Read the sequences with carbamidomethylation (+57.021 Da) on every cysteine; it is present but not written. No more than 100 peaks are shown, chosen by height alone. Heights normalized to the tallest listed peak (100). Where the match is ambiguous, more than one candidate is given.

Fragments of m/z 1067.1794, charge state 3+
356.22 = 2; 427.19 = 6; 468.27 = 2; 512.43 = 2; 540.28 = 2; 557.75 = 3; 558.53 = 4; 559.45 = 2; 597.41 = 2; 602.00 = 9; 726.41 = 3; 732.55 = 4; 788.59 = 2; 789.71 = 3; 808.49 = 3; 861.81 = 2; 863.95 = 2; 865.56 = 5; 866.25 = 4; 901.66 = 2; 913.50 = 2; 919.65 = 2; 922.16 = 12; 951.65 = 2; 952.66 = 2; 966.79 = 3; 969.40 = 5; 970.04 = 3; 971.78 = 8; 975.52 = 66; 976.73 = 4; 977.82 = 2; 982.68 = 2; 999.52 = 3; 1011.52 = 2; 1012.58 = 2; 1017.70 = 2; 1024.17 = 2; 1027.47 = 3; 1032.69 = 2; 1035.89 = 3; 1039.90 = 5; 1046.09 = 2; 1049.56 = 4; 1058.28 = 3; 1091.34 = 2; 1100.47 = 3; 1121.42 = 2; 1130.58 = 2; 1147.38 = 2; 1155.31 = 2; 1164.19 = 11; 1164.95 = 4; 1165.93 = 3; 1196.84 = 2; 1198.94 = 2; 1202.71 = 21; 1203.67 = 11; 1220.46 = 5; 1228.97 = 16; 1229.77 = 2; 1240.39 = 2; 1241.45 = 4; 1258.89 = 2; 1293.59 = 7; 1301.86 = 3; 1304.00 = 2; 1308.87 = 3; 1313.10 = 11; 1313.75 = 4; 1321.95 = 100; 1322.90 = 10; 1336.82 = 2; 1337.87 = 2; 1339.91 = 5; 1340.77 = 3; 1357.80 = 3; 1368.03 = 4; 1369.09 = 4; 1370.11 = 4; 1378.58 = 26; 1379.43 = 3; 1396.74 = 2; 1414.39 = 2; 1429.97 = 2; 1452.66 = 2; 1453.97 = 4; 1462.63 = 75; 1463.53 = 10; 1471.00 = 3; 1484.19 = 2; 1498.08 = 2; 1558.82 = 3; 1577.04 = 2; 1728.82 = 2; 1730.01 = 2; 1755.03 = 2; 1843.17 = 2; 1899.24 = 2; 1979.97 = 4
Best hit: EM(+15.99)PALGEEEQQVINGEQVPELMTHLFSK
Confidence in the match: high, 99%
Other possibilities: none found
Mods: oxidation on M2
Monoisotopic mass: 3198.5213 Da
Precursor mass error: -1.5 ppm
Share of listed intensity explained: 65%
Bond coverage: 13 of 27
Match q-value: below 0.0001
Source protein: Glutamate--tRNA ligase (gltX, A6QEI0)
Protein's organism: Staphylococcus aureus
Residues the ladder does not order: E1-M2, P3-A4, G6-E7, E9-Q11, E16-Q17, P19-M22, T23-K28
Annotation: {"1321.95": "y23(2+)", "1462.63": "y26(2+)", "975.52": "y26(3+)", "1378.58": "y24(2+)", "1202.71": "y10", "1228.97": "y21(2+)", "922.16": "y16(2+)", "1203.67": "y10 isotope", "1164.19": "y20(2+)", "1313.10": "y23-NH3(2+) or y23-H2O(2+)", "602.00": "y10(2+)", "971.78": "y17(2+)", "427.19": "b4-H2O", "865.56": "y15(2+)", "1241.45": "b11-NH3", "1979.97": "b18-H2O", "732.55": "y6", "808.49": "y14(2+)", "1301.86": "y11", "999.52": "b18(2+)", "1558.82": "y13", "726.41": "b7-H2O", "540.28": "b5-H2O", "1452.66": "b13-H2O"}

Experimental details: The sample analysed here came from Staphylococcus aureus subsp. aureus str. Newman. Sample details: strain: Newman; material: cells; medium: chemically defined medium without methionine; treatment: methionine addition after methionine deprivation; dose: 10 mM methionine; time: 60 min after methionine addition; method: Orbitrap Elite, label-free. The protein sample was treated with trypsin for digestion. Ion dissociation was performed by CID. Low-resolution MS/MS; allow 0.5 m/z on fragment masses.